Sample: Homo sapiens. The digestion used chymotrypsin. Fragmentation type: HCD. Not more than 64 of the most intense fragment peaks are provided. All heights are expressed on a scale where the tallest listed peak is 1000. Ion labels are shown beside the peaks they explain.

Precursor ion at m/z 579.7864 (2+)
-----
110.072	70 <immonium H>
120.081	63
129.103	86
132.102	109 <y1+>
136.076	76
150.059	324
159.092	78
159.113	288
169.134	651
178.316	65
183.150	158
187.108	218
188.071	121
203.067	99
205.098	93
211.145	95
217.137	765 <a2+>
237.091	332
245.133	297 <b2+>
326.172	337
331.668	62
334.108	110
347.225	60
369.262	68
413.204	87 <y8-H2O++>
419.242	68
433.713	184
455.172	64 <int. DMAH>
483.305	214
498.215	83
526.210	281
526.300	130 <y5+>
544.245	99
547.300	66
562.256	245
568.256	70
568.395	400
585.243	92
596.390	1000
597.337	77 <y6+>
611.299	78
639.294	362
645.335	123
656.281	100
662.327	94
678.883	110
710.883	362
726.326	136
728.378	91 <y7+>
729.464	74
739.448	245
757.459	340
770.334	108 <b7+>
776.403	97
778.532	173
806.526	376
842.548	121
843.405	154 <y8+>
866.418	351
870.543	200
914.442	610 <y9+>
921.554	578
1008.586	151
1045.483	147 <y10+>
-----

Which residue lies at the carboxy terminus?
L/I (leucine or isoleucine).

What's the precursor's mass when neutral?
In daltons, 1157.558, from (m/z − 1.00728) × 2.

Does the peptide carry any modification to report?
No.

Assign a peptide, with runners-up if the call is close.
1) LMADMAHISGL, very strong

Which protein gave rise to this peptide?
Serine hydroxymethyltransferase, cytosolic (SHMT1, P34896), residues 225 to 235.